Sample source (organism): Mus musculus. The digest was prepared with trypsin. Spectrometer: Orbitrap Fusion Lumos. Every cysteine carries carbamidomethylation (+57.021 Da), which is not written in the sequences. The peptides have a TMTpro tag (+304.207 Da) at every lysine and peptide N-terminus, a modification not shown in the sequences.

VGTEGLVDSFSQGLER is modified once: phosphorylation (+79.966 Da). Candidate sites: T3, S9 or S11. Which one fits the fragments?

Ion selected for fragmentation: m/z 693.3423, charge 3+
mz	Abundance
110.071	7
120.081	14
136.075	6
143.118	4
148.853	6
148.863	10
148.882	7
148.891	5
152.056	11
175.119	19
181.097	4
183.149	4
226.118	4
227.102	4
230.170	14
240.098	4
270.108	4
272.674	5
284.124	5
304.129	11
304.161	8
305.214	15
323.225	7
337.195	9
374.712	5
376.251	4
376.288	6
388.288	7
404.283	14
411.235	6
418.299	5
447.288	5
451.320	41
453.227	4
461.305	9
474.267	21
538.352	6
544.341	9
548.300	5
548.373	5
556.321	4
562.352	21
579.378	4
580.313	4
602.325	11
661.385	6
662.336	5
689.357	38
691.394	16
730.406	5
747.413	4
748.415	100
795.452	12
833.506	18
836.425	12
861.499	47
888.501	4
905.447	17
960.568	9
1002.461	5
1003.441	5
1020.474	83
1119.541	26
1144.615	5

Judged by y6 at 689.357 and y7 at 836.425, the fit is to S9 and not to S11. Looking at b3 at 562.352, b5 at 748.415 and b6 at 861.499, the match is with S9, not with T3. Modified at S9: VGTEGLVDS[+79.9663]FSQGLER.

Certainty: near certain
What each peak is: 748.415 (b5), 1020.474 (y9-98), 861.499 (b6), 689.357 (y6), 1119.541 (y10-98), 562.352 (b3), 474.267 (y4), 175.119 (y1), 833.506 (a6), 905.447 (y8-98), 691.394 (b4), 305.214 (intact tag), 404.283 (b1), 120.081 (Imm-F), 836.425 (y7), 602.325 (y5), 544.341 (b3-18), 461.305 (b2), 960.568 (b7), 304.161 (y2), 376.288 (a1), 1144.615 (b9-98), 730.406 (b5-18), 453.227 (y8-98(2+))